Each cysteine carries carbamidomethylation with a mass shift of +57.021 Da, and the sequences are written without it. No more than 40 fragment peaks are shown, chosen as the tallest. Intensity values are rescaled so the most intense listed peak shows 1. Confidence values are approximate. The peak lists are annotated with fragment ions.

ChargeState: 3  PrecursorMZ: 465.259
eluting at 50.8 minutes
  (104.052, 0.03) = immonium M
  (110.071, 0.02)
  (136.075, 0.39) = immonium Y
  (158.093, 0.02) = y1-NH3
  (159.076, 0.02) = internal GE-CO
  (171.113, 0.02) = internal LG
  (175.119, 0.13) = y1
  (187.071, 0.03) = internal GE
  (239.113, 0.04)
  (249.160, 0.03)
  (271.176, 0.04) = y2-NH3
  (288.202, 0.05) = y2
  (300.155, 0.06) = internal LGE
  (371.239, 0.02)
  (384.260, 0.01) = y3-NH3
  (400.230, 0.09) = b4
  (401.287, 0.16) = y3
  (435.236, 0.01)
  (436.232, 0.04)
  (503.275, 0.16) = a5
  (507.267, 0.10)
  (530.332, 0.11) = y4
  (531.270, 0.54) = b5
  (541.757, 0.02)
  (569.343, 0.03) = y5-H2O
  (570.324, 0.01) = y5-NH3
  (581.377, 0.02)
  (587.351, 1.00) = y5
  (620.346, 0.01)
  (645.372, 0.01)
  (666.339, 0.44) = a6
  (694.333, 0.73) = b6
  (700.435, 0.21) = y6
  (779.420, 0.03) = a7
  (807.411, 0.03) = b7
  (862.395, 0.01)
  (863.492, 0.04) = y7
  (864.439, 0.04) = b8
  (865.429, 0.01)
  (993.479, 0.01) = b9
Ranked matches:
1. RVSGMYLGEILR: 99%
Chemical formula: C61H104N18O17S
Monoisotopic mass: 1392.7548 Da
Share of listed intensity explained: 93%
Backbone bonds with an ion: 8 of 11
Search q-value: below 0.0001
Protein match: glucokinase (SMACR_01265, A0A8S8ZXR2)
Residues: 504-515
Species: Sordaria macrospora
Neutral mass: 1392.755 Da

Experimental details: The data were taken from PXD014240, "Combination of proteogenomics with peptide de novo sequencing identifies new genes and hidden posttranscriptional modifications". Material from Sordaria macrospora was analysed. Sample details: strain: R19027 (wild type); genotype: wild type; genome: PRJNA391581; material: mycelium; time: 7 days; medium: BMM liquid medium; method: trypsin digestion, pH 8. The protein sample was treated with trypsin for digestion.